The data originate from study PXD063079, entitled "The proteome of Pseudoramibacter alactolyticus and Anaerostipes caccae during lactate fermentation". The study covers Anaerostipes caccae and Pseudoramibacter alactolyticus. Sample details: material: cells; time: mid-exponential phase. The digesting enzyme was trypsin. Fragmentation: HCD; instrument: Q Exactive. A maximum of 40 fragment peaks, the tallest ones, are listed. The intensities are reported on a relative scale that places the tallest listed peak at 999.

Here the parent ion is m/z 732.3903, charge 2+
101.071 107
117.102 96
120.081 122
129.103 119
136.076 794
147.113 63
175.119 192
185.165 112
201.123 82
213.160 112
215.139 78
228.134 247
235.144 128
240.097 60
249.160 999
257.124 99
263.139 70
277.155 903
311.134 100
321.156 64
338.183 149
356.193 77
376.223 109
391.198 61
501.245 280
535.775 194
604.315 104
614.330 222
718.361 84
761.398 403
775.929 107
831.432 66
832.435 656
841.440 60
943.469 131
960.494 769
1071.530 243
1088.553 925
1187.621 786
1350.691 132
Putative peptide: IYVQQAFLYYR
Estimated probability: 99%
Modified residues: none
Molecular formula: C72H102N16O17
Theoretical neutral mass: 1462.7609 Da
Intensity explained: 86%
Bonds covered: 10 of 10
Organism: Anaerostipes caccae
Ions assigned: y1 at 175.119; y2 at 338.183; y3 at 501.245; y4 at 614.330; y5 at 761.398; y6 at 832.435; y7 at 960.494; y8 at 1088.553; y9 at 1187.621; y10 at 1350.691; b2 at 277.155; b3 at 376.223; y2-NH3 at 321.156; y7-NH3 at 943.469; y8-NH3 at 1071.530; a2 at 249.160; int. VQ at 228.134; int. YV-CO at 235.144; int. QQ at 257.124; int. YV at 263.139; int. VQQ at 356.193; int. YVQ at 391.198; immonium Q at 101.071; immonium F at 120.081; immonium Y at 136.076